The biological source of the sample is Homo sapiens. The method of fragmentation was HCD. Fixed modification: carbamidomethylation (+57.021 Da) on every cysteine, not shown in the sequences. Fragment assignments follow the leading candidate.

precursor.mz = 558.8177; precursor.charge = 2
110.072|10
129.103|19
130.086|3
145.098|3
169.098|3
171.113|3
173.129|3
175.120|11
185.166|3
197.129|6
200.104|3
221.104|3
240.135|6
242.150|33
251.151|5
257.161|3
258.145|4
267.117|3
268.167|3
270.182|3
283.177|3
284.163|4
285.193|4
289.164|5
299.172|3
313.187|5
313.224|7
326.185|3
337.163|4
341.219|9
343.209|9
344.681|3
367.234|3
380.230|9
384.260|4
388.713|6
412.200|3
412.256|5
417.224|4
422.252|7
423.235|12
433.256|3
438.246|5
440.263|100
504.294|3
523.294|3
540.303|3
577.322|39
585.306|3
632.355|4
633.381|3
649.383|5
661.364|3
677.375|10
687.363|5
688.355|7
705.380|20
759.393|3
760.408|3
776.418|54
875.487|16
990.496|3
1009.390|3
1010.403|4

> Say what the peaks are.
y1 175.120; y3 343.209; y4 440.263; y5 577.322; y5^2 289.164; y6 705.380; y7 776.418; y7^2 388.713; y8 875.487; y8^2 438.246; b3 242.150; b4 341.219; b5 412.256; b7 677.375; y3-NH3 326.185; y4-H2O 422.252; y4-NH3 423.235; y6-NH3 688.355; y6-NH3^2 344.681; y7-NH3 759.393; a4 313.224; a5 384.260; a7 649.383; PA internal 169.098; GL internal 171.113; AQ internal 200.104; GLV internal 270.182; VAQ internal 299.172; AQH internal 337.163; Imm-H 110.072

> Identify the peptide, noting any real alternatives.
AGLVAQHPPAR, 0.99